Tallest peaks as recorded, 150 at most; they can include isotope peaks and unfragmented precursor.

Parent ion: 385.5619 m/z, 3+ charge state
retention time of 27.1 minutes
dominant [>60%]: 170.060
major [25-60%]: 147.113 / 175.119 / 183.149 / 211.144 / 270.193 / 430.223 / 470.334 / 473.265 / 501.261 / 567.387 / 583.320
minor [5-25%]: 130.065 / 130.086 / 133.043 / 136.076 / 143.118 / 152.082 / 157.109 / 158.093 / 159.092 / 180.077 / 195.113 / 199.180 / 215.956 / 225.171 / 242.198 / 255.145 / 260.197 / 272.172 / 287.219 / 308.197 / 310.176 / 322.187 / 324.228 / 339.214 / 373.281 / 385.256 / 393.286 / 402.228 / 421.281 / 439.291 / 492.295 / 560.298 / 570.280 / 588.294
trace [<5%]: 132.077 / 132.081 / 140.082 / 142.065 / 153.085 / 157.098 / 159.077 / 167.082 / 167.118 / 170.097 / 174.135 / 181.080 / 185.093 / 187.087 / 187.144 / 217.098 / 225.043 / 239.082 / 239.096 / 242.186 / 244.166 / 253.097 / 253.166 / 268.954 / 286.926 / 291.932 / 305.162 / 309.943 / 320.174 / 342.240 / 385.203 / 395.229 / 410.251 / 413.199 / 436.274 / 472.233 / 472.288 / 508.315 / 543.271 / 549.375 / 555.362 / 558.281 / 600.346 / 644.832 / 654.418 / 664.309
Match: RIC(cam)ASPPLIK 99%
Chemical formula: C51H91N15O13S
Monoisotopic mass: 1153.6641 Da
Share of listed intensity explained: 43%
Backbone bonds with an ion: 8 of 9
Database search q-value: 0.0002
Precursor neutral mass: 1153.664 Da
Residues the ladder does not order: R1-I2
Peak labels:
130.086: y1-NH3
133.043: imm C(cam)
147.113: y1
187.144: y3^2+
242.186: y2-H2O
242.198: a2
253.166: b2-NH3
260.197: y2
270.193: b2
308.197: int(PPL)
324.228: int(PLI)
373.281: y3
395.229: int(SPPL)
402.228: a3
413.199: b3-NH3
421.281: int(PPLI)
430.223: b3
470.334: y4
473.265: a4
501.261: b4
560.298: a5
567.387: y5
570.280: b5-H2O
588.294: b5
654.418: y6

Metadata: organism=Equus caballus. Sample details: material: synovial fluid; health: osteoarthritis; extract: ProteoMiner low-abundance protein enrichment, on-bead tryptic digest. Peptides were generated by digestion with trypsin. Spectra were acquired on Q Exactive.